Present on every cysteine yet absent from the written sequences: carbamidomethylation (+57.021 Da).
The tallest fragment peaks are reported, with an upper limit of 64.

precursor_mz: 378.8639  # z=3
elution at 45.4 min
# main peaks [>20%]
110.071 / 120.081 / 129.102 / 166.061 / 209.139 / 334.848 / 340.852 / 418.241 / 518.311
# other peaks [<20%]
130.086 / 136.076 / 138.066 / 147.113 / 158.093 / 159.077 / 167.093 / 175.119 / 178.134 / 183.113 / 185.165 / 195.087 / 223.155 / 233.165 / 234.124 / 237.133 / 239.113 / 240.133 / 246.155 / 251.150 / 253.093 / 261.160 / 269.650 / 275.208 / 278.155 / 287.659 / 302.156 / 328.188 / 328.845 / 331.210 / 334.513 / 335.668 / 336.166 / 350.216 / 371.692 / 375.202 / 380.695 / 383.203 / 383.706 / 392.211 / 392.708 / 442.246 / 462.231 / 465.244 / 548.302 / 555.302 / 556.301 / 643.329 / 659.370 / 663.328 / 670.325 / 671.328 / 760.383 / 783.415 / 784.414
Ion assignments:
y1 +K: 147.113
y2 +K: 275.208
y5 +GSE: 548.302
y6 +D: 663.328
y7 +P: 760.383
y7++: 380.695
b2 +FL: 261.160
b3 +N: 375.202
y1-H2O: 129.102
y1-NH3: 130.086
y7-H2O++: 371.692
a2: 233.165
Imm-F: 120.081
Shortlist:
* FLNPDGSEKK, probability 0.99
Modifications: none | Error: -1.6 ppm | Species: Mus musculus | Observed mass: 1133.570 Da | Order not fixed by the main ion series: F1-L2, G6-E8
Probably co-isolated: IHVIDHSGVR, charge 3, m/z 378.21; its peaks: y1 175.119, b2 251.150, y3 331.210, b3 350.216, y4 418.241, y5 555.302, y6 670.325, y7 783.415

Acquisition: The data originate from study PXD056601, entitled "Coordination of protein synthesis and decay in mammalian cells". The sample derives from Mus musculus. Peptides were produced with trypsin as the protease. Spectra were acquired by HCD fragmentation; the instrument was Orbitrap Exploris 480.